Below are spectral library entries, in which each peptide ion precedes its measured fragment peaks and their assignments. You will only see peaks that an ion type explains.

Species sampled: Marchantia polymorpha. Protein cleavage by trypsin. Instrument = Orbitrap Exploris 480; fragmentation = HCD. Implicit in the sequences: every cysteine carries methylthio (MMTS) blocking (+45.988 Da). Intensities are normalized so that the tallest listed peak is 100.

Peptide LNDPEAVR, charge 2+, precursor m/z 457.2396
158.092	2 <y1-NH3>;
175.119	14 <y1>;
200.139	5 <a2>;
202.082	2 <ND-CO internal>;
211.107	10 <b2-NH3>;
227.102	2 <PE internal>;
228.134	12 <b2>;
230.077	4 <ND internal>;
274.186	3 <y2>;
286.163	11 <y5^2>;
298.138	4 <PEA internal>;
326.133	4 <b3-NH3>;
328.198	2 <y3-NH3>;
343.160	4 <b3>;
345.224	12 <y3>;
397.208	2 <PEAV internal>;
474.266	12 <y4>;
553.310	2 <y5-H2O>;
554.294	4 <y5-NH3>;
571.319	100 <y5>;
669.319	2 <y6-NH3>;
686.346	18 <y6>;
783.362	7 <y7-NH3>;
800.388	18 <y7>
Match probability: 99%

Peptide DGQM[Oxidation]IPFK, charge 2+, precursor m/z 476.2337
129.102	24 <y1-H2O>;
130.086	21 <y1-NH3>;
145.061	19 <a2>;
147.113	38 <y1>;
173.056	17 <b2>;
283.103	11 <b3-H2O>;
294.181	29 <y2>;
301.114	21 <b3>;
391.233	100 <y3>;
448.149	14 <b4>;
504.318	15 <y4>;
651.351	19 <y5>
Match probability: 99%

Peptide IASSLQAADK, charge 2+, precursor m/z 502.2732
129.102	10 <y1-H2O>;
130.086	7 <y1-NH3>;
147.113	12 <y1>;
157.133	94 <a2>;
185.128	62 <b2>;
200.102	5 <QA internal>;
242.149	8 <LQ internal>;
262.139	12 <y2>;
313.186	6 <LQA internal>;
333.176	21 <y3>;
341.181	6 <b4-H2O>;
386.166	6 <QAAD internal>;
404.213	36 <y4>;
416.215	10 <SSLQ internal>;
514.262	6 <y5-H2O>;
515.244	15 <y5-NH3>;
532.271	19 <y5>;
645.355	18 <y6>;
732.387	23 <y7>;
819.419	100 <y8>;
872.445	12 <y9-H2O>;
890.456	68 <y9>
Match probability: 99%